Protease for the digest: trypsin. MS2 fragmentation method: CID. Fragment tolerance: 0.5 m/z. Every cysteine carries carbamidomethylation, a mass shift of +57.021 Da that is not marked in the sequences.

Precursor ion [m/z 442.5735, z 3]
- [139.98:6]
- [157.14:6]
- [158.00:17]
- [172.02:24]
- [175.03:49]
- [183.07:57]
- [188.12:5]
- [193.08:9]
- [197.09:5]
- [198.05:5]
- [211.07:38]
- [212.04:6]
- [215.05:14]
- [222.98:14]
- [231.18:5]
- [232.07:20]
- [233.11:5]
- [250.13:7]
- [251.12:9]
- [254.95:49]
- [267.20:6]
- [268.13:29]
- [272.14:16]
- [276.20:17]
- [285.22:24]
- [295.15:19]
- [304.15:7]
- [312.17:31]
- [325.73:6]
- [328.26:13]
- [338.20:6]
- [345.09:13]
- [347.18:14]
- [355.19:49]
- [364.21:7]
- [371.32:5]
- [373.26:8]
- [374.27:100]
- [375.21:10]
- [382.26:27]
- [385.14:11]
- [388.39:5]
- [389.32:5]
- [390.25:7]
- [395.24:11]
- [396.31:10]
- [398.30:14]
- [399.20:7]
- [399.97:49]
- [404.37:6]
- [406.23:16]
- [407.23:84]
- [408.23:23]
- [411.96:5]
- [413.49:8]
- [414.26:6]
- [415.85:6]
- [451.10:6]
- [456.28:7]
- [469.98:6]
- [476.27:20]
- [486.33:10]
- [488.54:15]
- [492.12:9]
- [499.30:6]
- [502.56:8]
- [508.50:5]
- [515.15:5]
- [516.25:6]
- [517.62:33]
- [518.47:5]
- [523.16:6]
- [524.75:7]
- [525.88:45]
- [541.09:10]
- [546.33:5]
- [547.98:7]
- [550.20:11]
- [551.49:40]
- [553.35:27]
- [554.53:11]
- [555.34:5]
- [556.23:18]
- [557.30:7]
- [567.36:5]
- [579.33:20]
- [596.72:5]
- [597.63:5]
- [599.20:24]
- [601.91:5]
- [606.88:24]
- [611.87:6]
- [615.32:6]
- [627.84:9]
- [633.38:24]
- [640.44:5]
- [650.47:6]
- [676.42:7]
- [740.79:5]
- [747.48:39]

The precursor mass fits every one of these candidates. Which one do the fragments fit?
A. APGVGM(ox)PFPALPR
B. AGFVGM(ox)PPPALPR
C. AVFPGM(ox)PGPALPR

Result: B, AGFVGM(ox)PPPALPR.

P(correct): 99%
Annotated peaks: y1 (175.03); y2 (272.14); y3 (385.14); y4 (456.28); y5 (553.35); y6 (650.47); y7 (747.48); y7++ (374.27); y9++ (476.27); y10++ (525.88); y12++ (627.84); b3 (276.20); b6 (579.33); b7 (676.42); y5 M+1 (554.53)